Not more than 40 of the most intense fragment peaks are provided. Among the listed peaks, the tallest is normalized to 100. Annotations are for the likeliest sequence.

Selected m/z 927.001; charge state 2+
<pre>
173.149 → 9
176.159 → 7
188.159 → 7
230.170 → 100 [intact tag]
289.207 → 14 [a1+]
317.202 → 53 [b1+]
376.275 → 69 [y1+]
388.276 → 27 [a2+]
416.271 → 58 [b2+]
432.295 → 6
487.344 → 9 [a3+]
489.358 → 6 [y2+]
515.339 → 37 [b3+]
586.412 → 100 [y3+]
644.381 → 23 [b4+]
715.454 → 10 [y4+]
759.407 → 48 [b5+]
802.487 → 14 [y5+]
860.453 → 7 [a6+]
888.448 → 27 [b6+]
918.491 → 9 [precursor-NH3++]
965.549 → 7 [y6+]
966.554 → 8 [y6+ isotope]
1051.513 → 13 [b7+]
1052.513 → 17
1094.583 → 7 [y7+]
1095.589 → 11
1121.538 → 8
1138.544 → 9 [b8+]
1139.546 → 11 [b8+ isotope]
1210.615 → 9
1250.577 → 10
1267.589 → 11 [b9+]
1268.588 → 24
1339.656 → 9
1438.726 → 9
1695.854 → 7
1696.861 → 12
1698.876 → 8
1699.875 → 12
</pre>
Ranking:
#1 (tmt)-SVVEDEYSEPLK(tmt) [almost certain]
Modified residues: a TMT 6/10/11-plex tag on the N-terminus and a TMT 6/10/11-plex tag on K12
Monoisotopic mass: 1851.9872 Da
Intensity explained: 80%
Bonds covered: 11 of 11
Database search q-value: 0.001
Observed mass: 1851.987 Da
Peptide ends: one end was not made by the enzyme

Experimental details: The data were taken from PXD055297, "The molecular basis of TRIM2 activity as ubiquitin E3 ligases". The study covers Homo sapiens and Mus musculus. Conditions of this sample: method: TMT isobaric labelling, high pH reversed-phase fractionation, nanoLC-MS/MS DDA; fraction: fraction 7. Protease: trypsin. Note that fragmentation was by HCD.